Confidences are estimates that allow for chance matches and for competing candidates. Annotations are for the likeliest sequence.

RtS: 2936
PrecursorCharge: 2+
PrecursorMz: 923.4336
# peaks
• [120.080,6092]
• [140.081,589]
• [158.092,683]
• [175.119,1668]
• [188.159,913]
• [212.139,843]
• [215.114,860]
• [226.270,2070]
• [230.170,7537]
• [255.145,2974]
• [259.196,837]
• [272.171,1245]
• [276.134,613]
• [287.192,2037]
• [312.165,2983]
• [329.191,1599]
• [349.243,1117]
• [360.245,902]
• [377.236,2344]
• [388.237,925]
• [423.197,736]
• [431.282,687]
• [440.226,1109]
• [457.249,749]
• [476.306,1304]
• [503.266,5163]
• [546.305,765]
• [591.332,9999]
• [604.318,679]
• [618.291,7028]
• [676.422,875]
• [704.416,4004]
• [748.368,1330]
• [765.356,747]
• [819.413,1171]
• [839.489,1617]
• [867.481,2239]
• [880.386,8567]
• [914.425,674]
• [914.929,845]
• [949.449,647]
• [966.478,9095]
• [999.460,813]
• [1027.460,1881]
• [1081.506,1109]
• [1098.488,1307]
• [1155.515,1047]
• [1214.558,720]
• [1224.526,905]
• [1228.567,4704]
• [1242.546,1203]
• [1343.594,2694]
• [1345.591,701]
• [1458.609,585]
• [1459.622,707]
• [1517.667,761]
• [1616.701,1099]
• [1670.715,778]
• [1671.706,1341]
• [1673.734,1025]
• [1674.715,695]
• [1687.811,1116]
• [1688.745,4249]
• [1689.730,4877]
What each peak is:
966.48 y9
880.39 b6
230.17 cleaved tag
618.29 b4
120.08 immonium F
503.27 b3
1228.57 y11
312.17 y3-NH3
255.15 y2-NH3
1343.59 y12
287.19 b1
1027.46 b7
175.12 y1
329.19 y3
748.37 y7
1098.49 b8
272.17 y2
1242.55 b10
819.41 y8
440.23 y4-NH3
1081.51 y10
1155.52 b9
388.24 b2
1224.53 b10-H2O
360.25 a2
914.93 p-NH3++
259.20 a1
999.46 a7
1517.67 b12
457.25 y4
765.36 b5
1459.62 y13 isotope
158.09 y1-NH3
604.32 y5
914.43 p-H2O++
949.45 y9-NH3
276.13 internal FQ
1458.61 y13
Best match: [TMT6plex]-GTDDFDFAGSFQGPR
ID confidence: almost certain
Modifications: a TMT 6/10/11-plex tag on the N-terminus; Elemental formula: C79[13C]4H117N20[15N]O27; Monoisotopic mass: 1844.8532 Da; Mass error: -0.3 ppm; Intensity explained: 64%; Bond coverage: 14 of 14; From protein: CCAAT/enhancer-binding protein zeta (CEBPZ, Q03701); Residues: 950-964; Observed mass: 1844.853 Da; Order not shown by the fragments: none

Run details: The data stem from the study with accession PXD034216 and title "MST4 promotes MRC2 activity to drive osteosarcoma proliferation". The analysed material came from Homo sapiens. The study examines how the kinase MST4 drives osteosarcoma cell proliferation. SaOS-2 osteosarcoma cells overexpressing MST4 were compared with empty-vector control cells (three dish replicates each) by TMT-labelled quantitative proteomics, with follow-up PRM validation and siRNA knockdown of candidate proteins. The sample: strain: SaOS-2; material: osteosarcoma cells; tmt mix: MST4 overexpression and empty vector control, three replicates each. The proteins had been digested by trypsin. Mass spectrometer Orbitrap Fusion, fragmentation HCD.